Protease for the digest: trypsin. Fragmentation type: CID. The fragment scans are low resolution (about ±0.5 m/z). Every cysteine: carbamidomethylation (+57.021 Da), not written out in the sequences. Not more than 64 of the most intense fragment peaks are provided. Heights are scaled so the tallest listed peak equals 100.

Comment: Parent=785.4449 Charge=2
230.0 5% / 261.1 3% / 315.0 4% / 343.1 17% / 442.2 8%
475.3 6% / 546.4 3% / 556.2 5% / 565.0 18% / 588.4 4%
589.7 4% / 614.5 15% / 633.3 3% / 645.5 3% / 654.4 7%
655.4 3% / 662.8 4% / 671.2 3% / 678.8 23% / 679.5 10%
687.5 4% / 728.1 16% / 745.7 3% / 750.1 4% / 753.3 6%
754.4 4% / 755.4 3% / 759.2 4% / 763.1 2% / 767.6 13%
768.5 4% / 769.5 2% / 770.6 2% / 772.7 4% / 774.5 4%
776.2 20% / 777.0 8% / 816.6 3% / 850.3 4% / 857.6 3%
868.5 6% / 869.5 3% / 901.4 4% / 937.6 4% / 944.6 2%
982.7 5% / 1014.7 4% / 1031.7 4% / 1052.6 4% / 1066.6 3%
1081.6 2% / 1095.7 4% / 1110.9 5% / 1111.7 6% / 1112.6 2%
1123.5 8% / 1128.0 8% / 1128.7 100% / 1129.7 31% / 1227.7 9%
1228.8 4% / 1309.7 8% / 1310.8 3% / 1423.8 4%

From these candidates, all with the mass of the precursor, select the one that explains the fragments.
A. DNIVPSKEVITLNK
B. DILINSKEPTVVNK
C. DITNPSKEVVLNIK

Option: A; peptide: DNIVPSKEVITLNK.

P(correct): 0.99
Explained peaks: 261.1 y2; 475.3 y4; 588.4 y5; 687.5 y6; 816.6 y7; 944.6 y8; 1031.7 y9; 1128.7 y10; 565.0 y10(2+); 1227.7 y11; 614.5 y11(2+); 728.1 y13(2+); 230.0 b2; 343.1 b3; 442.2 b4; 754.4 b7; 1095.7 b10; 1309.7 b12; 1423.8 b13; 776.2 prec-H2O(2+); 1129.7 y10 isotope; 1228.8 y11 isotope; 1310.8 b12 isotope